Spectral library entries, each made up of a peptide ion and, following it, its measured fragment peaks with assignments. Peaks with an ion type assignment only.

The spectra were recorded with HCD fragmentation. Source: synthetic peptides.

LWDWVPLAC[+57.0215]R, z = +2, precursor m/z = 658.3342
• 159.09   149 "imm W"
• 175.12   211 "y1"
• 272.17   213 "a2"
• 274.12   50 "internal WD-CO"
• 300.17   129 "b2"
• 302.11   268 "internal WD"
• 335.15   44 "y2"
• 389.16   79 "y3-NH3"
• 401.18   79 "internal DWV"
• 406.19   46 "y3"
• 415.20   196 "b3"
• 519.28   64 "y4"
• 599.30   130 "y5-NH3"
• 616.32   1000 "y5"
• 715.39   208 "y6"
• 901.47   296 "y7"
• 1016.49   411 "y8"
Reliability: near certain

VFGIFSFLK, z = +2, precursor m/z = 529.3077
• 120.08   594 "imm F"
• 129.10   52 "y1-H2O"
• 147.11   63 "y1"
• 219.15   758 "a2"
• 235.11   33 "internal FS"
• 247.14   186 "b2"
• 260.20   70 "y2"
• 304.17   145 "b3"
• 318.18   48 "internal FGI"
• 364.17   32 "internal FSF-H2O"
• 382.17   49 "internal FSF"
• 389.25   50 "y3-H2O"
• 405.21   32 "internal GIFS"
• 407.27   45 "y3"
• 479.77   40 "y8^2"
• 494.29   115 "y4"
• 641.36   343 "y5"
• 754.45   57 "y6"
• 793.46   31 "y7-H2O"
• 811.47   1000 "y7"
• 958.54   388 "y8"
Reliability: near certain

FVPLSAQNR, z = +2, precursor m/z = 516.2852
• 120.08   207 "imm F"
• 175.12   20 "y1"
• 183.15   384 "internal PL-CO"
• 211.14   196 "internal PL"
• 219.15   443 "a2"
• 247.14   95 "b2"
• 289.16   14 "y2"
• 298.18   38 "internal PLS"
• 384.21   136 "y7-H2O^2"
• 393.22   1000 "y7^2"
• 417.22   37 "y3"
• 488.26   88 "y4"
• 557.28   11 "y5-H2O"
• 558.26   18 "y5-NH3"
• 575.29   899 "y5"
• 670.36   13 "y6-H2O"
• 688.37   297 "y6"
• 767.42   12 "y7-H2O"
• 768.40   32 "y7-NH3"
• 785.43   822 "y7"
Reliability: near certain

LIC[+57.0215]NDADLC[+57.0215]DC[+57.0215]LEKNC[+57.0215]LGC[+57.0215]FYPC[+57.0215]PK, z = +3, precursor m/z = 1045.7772
• 129.10   70 "y1-H2O"
• 133.04   296 "imm C(cam)"
• 199.18   1000 "a2"
• 226.15   57 "y2-H2O"
• 227.18   289 "b2"
• 230.10   27 "internal PC[+57.0215]-CO"
• 244.17   311 "y2"
• 247.09   30 "internal C[+57.0215]N-CO"
• 258.09   98 "internal PC[+57.0215]"
• 274.12   79 "internal IC[+57.0215]"
• 275.08   181 "internal C[+57.0215]N"
• 359.21   22 "a3"
• 387.21   189 "b3"
• 389.15   30 "internal DLC[+57.0215]"
• 390.11   260 "internal C[+57.0215]ND"
• 404.20   49 "y3"
• 461.14   86 "internal C[+57.0215]NDA"
• 501.25   774 "b4"
• 599.25   59 "b5-NH3"
• 616.27   82 "b5"
• 664.31   205 "y5"
• 670.29   30 "b6-NH3"
• 687.31   22 "b6"
• 772.34   115 "y12^2"
• 785.31   49 "b7-NH3"
• 802.33   61 "b7"
• 811.38   105 "y6"
• 836.86   59 "y13^2"
• 893.41   37 "y14^2"
• 915.42   29 "b8"
• 970.39   88 "y23^3"
• 970.72   177 "y23^3 M+1"
• 973.42   144 "y15^2"
• 1022.43   22 "y16-NH3^2"
• 1028.43   407 "y8"
• 1030.94   106 "y16^2"
• 1102.44   46 "y17-NH3^2"
• 1110.96   265 "y17^2"
• 1141.52   132 "y9"
• 1158.98   23 "y18-NH3^2"
• 1167.50   250 "y18^2"
• 1216.50   31 "y19-NH3^2"
• 1225.01   286 "y19^2"
• 1252.02   39 "y20-NH3^2"
• 1260.53   298 "y20^2"
• 1301.54   138 "y10"
• 1309.53   29 "b21-NH3^2"
• 1318.04   197 "b21^2"
• 1366.54   65 "y22-NH3^2"
• 1375.06   306 "y22^2"
• 1415.59   154 "y11"
• 1446.57   160 "b23^2"
• 1455.08   390 "y23^2"
• 1455.57   858 "y23^2 M+1"
• 1543.69   68 "y12"
• 1672.73   33 "y13"
Reliability: near certain

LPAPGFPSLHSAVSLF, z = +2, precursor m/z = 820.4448
• 120.08   17 "imm F"
• 141.10   24 "internal PA-CO"
• 166.09   43 "y1"
• 169.10   70 "internal PA"
• 173.13   48 "internal SL-CO"
• 183.15   133 "a2"
• 201.12   111 "internal SL"
• 211.14   280 "b2"
• 264.17   15 "b3-H2O"
• 279.17   98 "y2"
• 282.18   425 "b3"
• 302.15   47 "internal PGF"
• 323.17   17 "internal PAPG"
• 366.20   60 "y3"
• 373.19   24 "internal APGF"
• 379.23   22 "b4"
• 436.26   22 "b5"
• 465.27   36 "y4"
• 470.24   56 "internal PAPGF"
• 509.28   76 "b10^2"
• 536.31   16 "y5"
• 543.79   28 "b11-H2O^2"
• 552.79   166 "b11^2"
• 555.33   60 "a6"
• 567.29   48 "internal PAPGFP"
• 579.31   262 "b12-H2O^2"
• 583.32   248 "b6"
• 588.31   598 "b12^2"
• 623.34   28 "y6"
• 628.84   48 "b13-H2O^2"
• 637.85   977 "b13^2"
• 670.85   33 "y13-H2O^2"
• 672.36   1000 "b14-H2O^2"
• 679.86   520 "y13^2"
• 681.36   718 "b14^2"
• 715.38   115 "y14^2"
• 728.90   618 "b15-H2O^2"
• 737.91   348 "b15^2"
• 754.90   15 "y15-H2O^2"
• 760.40   72 "y7"
• 763.90   246 "y15^2"
• 767.40   18 "b8"
• 811.44   218 "precursor-H2O^2"
• 880.49   57 "b9"
• 1017.55   110 "b10"
• 1039.56   19 "y10-H2O"
• 1057.57   277 "y10"
• 1104.58   47 "b11"
• 1175.62   108 "b12"
• 1204.63   25 "y11"
• 1261.66   51 "y12"
• 1274.69   119 "b13"
• 1340.69   17 "y13-H2O"
• 1358.71   428 "y13"
• 1361.71   37 "b14"
• 1429.75   140 "y14"
Reliability: near certain

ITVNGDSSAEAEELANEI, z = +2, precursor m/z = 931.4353
• 216.10   165 "internal NE-CO"
• 243.13   530 "y2-H2O"
• 244.09   736 "internal NE"
• 261.14   185 "y2"
• 296.20   237 "b3-H2O"
• 315.13   387 "internal ANE"
• 358.16   155 "y3-NH3"
• 375.19   643 "y3"
• 428.21   330 "y4-H2O"
• 429.20   234 "y4-NH3"
• 446.22   246 "y4"
• 542.28   191 "y5-NH3"
• 559.31   307 "y5"
• 600.30   212 "b6"
• 671.32   147 "y6-NH3"
• 688.35   294 "y6"
• 757.35   172 "b8-NH3"
• 800.36   200 "y7-NH3"
• 817.39   170 "y7"
• 845.39   132 "b9"
• 888.42   239 "y8"
• 922.43   419 "precursor-H2O^2"
• 956.44   115 "b10-H2O"
• 957.42   152 "b10-NH3"
• 974.44   361 "b10"
• 1017.48   187 "y9"
• 1027.45   151 "b11-H2O"
• 1028.46   172 "b11-NH3"
• 1045.47   313 "b11"
• 1156.50   150 "b12-H2O"
• 1174.53   529 "b12"
• 1285.54   176 "b13-H2O"
• 1303.56   1000 "b13"
• 1398.63   169 "b14-H2O"
• 1416.65   442 "b14"
• 1469.67   301 "b15-H2O"
• 1487.68   357 "b15"
• 1601.74   166 "b16"
Reliability: near certain